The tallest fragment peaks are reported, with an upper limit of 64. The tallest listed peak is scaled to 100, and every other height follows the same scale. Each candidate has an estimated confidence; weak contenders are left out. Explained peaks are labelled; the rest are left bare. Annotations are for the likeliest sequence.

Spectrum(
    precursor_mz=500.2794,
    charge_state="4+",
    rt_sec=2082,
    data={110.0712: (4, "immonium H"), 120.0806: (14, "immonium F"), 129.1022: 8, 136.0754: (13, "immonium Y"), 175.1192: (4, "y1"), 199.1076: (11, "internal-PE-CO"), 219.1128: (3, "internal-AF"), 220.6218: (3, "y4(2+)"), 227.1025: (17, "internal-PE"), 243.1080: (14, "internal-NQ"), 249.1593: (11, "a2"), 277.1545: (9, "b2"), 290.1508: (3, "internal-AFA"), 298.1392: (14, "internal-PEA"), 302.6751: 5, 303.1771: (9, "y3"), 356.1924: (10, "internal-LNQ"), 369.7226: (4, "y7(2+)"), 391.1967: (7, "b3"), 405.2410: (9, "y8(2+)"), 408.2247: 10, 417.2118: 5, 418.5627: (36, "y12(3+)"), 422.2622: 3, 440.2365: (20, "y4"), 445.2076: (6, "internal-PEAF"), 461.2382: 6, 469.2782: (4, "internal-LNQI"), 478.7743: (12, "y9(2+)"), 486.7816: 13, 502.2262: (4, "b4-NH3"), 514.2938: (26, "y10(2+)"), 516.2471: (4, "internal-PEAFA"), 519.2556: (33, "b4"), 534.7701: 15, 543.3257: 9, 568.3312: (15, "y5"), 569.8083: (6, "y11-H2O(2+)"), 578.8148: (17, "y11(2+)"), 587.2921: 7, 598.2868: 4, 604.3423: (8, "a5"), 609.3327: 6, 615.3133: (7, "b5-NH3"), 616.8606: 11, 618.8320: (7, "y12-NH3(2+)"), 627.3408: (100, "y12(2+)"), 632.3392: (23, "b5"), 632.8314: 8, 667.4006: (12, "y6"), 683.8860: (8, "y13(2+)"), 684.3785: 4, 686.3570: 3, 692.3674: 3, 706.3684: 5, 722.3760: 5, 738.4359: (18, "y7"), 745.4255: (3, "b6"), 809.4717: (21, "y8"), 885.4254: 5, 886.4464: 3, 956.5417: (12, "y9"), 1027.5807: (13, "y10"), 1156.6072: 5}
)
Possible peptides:
* YLNQILPEAFAAVKHGAR (confidence 0.99)
Modifications: none
Explained intensity: 80%
Protein: Protein translocase subunit SecA (secA, B2UPV6)
Location: 128-145
Measured neutral mass: 1997.088 Da

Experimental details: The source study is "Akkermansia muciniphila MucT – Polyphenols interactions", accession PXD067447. The sample derives from Akkermansia muciniphila ATCC BAA-835. The study examines how the gut bacterium Akkermansia muciniphila MucT adapts at the proteome level to dietary proanthocyanidins, with attention to iron acquisition and xenosiderophore uptake. Cultures were grown in basal medium with cranberry PACs, grape skin PACs, urolithin A or a vehicle control, in triplicate, and harvested after 12 and 21 hours. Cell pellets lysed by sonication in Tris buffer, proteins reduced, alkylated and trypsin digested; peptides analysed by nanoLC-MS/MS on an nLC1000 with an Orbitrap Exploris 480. Sample conditions: strain: MucT (ATCC BAA-835); material: cells; medium: basal medium; treatment: vehicle control; time: 12 h. Protease for the digest: trypsin. Instrument and fragmentation method: Orbitrap Exploris 480, HCD.